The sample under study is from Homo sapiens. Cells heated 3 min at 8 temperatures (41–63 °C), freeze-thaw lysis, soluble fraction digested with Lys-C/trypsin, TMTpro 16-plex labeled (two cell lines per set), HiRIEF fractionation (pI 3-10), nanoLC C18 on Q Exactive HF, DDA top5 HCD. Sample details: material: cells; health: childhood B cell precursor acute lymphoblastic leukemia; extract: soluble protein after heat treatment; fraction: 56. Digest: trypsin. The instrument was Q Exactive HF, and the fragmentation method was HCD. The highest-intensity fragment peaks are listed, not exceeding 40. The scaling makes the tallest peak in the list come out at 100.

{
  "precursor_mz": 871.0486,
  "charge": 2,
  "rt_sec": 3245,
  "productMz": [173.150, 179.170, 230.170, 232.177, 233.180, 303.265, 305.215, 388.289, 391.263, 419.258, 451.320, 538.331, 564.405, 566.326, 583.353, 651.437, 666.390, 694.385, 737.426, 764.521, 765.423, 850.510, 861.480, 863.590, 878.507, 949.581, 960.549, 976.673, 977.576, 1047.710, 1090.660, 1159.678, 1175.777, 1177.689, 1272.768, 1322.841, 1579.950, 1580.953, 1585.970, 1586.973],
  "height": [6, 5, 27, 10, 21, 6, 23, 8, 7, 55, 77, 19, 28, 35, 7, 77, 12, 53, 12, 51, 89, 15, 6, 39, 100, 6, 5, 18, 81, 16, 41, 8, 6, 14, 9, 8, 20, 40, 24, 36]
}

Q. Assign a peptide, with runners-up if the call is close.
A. (tmtpro)-NFQAIVISLK(tmtpro) (firm)

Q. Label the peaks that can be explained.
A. [(305.22, "whole tag"), (391.26, "a1"), (419.26, "b1"), (451.32, "y1"), (538.33, "a2"), (564.41, "y2"), (566.33, "b2"), (651.44, "y3"), (666.39, "a3"), (694.39, "b3"), (737.43, "a4"), (764.52, "y4"), (765.42, "b4"), (850.51, "a5"), (861.48, "b5-NH3"), (863.59, "y5"), (878.51, "b5"), (949.58, "a6"), (960.55, "b6-NH3"), (976.67, "y6"), (977.58, "b6"), (1047.71, "y7"), (1090.66, "b7"), (1159.68, "b8-H2O"), (1175.78, "y8"), (1177.69, "b8"), (1272.77, "b9-H2O"), (1322.84, "y9")]

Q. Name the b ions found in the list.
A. b1, b2, b3, b4, b5, b6, b7 and b8.

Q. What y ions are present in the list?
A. y1, y2, y3, y4, y5, y6, y7, y8 and y9.

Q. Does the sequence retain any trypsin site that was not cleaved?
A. It has none.

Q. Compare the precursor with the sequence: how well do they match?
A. The computed m/z is 871.0470; the error is therefore +1.8 ppm.